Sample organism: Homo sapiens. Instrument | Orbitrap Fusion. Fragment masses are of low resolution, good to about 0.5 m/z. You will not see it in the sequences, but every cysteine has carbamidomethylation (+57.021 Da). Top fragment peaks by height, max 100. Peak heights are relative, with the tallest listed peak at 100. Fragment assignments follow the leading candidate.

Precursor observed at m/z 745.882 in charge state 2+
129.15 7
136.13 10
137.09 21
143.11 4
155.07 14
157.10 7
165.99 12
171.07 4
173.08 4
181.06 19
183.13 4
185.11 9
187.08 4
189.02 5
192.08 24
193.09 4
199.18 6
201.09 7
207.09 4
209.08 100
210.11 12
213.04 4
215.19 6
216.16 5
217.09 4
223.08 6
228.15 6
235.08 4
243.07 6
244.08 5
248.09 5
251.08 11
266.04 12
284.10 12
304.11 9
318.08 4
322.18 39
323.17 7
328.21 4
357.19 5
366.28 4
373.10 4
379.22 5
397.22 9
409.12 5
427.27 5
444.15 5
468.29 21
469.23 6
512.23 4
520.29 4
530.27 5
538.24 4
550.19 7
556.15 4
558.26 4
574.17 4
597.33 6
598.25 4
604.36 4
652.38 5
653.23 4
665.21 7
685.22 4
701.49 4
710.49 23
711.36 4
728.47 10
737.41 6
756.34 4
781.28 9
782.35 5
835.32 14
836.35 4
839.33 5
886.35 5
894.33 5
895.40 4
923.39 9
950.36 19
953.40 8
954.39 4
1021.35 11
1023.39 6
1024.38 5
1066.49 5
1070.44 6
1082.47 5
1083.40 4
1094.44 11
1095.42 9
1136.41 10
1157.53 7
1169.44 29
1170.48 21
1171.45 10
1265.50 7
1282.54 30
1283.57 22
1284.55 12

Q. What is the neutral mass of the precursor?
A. The expression (m/z − 1.00728) × 2 evaluates to 1489.749 Da.

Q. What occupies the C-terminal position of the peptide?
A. K (lysine).

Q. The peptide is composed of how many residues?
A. The peptide is 13 residues long.

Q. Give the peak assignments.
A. 155.07 = y1 | 284.10 = y2 | 397.22 = y3 | 468.29 = y4 | 597.33 = y5 | 839.33 = y7 | 953.40 = y8 | 1082.47 = y9 | 1169.44 = y10 | 1282.54 = y11 | 209.08 = b2 | 322.18 = b3 | 409.12 = b4 | 538.24 = b5 | 652.38 = b6 | 781.28 = b7 | 894.33 = b8 | 1023.39 = b9 | 1094.44 = b10 | 137.09 = y1-H2O | 266.04 = y2-H2O | 379.22 = y3-H2O | 304.11 = b3-H2O | 520.29 = b5-H2O | 181.06 = a2 | 1066.49 = a10 | 710.49 = y12++ or y6 | 469.23 = y4 13C | 782.35 = b7 13C | 954.39 = y8 13C | 1083.40 = y9 13C | 1095.42 = b10 13C | 1170.48 = y10 13C | 1283.57 = y11 13C

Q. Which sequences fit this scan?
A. AHLSENELEALEK(+8)
Confidence: 99%

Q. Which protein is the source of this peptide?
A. RNA-binding protein 10 (RBM10, P98175), residues 794 to 806.